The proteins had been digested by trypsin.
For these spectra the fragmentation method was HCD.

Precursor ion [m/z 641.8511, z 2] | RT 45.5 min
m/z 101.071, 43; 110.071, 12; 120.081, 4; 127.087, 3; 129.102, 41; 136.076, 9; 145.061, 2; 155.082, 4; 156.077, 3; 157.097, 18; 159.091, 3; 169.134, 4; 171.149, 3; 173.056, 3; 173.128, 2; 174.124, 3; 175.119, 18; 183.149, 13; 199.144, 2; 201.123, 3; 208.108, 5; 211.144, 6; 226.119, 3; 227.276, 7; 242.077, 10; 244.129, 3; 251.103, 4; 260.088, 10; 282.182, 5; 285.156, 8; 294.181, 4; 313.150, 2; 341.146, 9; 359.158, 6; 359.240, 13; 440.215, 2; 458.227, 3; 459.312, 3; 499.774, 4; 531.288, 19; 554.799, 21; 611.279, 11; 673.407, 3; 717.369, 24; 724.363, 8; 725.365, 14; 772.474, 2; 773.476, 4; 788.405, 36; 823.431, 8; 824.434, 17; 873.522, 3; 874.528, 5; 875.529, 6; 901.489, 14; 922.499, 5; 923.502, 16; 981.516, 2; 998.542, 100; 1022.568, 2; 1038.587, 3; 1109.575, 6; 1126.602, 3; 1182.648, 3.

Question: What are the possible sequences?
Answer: GVQPIAWGDALR, probability 0.99

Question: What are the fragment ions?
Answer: 175.12: y1, 359.24: y3, 531.29: y5, 717.37: y6, 788.41: y7, 901.49: y8, 998.54: y9, 499.77: y9^2, 1126.60: y10, 157.10: b2, 285.16: b3, 981.52: y9-NH3, 1109.58: y10-NH3, 554.80: y10-H2O^2, 129.10: a2, 145.06: GD-CO internal, 173.06: GD internal, 183.15: PI-CO internal, 211.14: PI internal, 226.12: QP internal, 282.18: PIA internal, 101.07: imm. Q, 159.09: imm. W

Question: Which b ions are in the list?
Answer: b2 and b3.

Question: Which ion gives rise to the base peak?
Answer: m/z 998.542 represents y9, namely the last 9 residues (PIAWGDALR), charge 1+.

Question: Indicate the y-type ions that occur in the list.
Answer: y1, y3, y5, y6, y7, y8, y9 and y10.

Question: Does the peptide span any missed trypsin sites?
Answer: Missed sites: 0.